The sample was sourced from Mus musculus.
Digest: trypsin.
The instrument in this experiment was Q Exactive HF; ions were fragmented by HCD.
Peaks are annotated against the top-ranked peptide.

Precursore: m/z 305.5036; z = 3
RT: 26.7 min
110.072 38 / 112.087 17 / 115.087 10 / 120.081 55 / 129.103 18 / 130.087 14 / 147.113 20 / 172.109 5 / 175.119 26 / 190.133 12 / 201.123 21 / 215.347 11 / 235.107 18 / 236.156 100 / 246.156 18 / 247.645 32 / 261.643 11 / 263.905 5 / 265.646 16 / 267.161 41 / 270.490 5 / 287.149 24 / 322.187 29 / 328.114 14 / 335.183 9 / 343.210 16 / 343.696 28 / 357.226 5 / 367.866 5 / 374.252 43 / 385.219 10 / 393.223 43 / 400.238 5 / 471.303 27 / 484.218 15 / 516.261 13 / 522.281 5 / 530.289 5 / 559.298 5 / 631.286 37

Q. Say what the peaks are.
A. 120.081: immonium F, 393.223: y3, 267.161: y6+++, 110.072: immonium H, 322.187: y2, 343.696: y5++, 175.119: y1, 201.123: a2, 112.087: immonium R-NH3, 265.646: y4++, 261.643: b4++, 385.219: b3, 335.183: y5-NH3++, 400.238: y6++, 357.226: a3, 522.281: b4, 530.289: y4

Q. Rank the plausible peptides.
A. DLRHAFR (almost certain)